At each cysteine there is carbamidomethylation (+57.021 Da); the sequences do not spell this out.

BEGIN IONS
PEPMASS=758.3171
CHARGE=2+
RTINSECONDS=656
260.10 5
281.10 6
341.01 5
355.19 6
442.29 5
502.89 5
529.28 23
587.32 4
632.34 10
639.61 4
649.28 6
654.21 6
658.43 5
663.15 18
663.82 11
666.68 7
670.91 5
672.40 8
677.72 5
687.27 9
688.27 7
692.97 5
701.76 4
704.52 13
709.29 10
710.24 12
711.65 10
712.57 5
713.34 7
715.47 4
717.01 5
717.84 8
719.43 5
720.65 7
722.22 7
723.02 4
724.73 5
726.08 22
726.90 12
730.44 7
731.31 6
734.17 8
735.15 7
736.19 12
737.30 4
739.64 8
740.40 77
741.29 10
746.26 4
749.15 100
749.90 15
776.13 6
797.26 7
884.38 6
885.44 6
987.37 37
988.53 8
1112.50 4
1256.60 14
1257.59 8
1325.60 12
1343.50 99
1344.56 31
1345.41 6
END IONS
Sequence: QPESSPGGGSGGGGGSSPG [good, 95%]
Error: -2.4 ppm
Explained intensity: 58%
Bonds covered: 9 of 18
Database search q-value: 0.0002
Stretches of unproven order: Q1-E3, P6-G8, G15-S16, P18-G19
Assigned peaks: 749.15 -> prec-18^2 | 1343.50 -> b17 | 740.40 -> b8 | 987.37 -> y14 | 1344.56 -> b17 isotope | 529.28 -> b5 | 1256.60 -> b16 | 1325.60 -> b17-18 | 632.34 -> y9 | 741.29 -> b8 isotope | 1257.59 -> b16 isotope | 988.53 -> y14 isotope | 797.26 -> b9 | 355.19 -> b3 | 884.38 -> b10 | 719.43 -> y10 | 442.29 -> b4 | 260.10 -> y3 | 1112.50 -> b14

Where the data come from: The sample: run type: standard; material: synthetic tryptic peptide pool. For these measurements the instrument was Orbitrap Fusion ETD and fragmentation was done by CID. The fragment scans are low resolution (about ±0.5 m/z). The sample consists of synthetic peptides.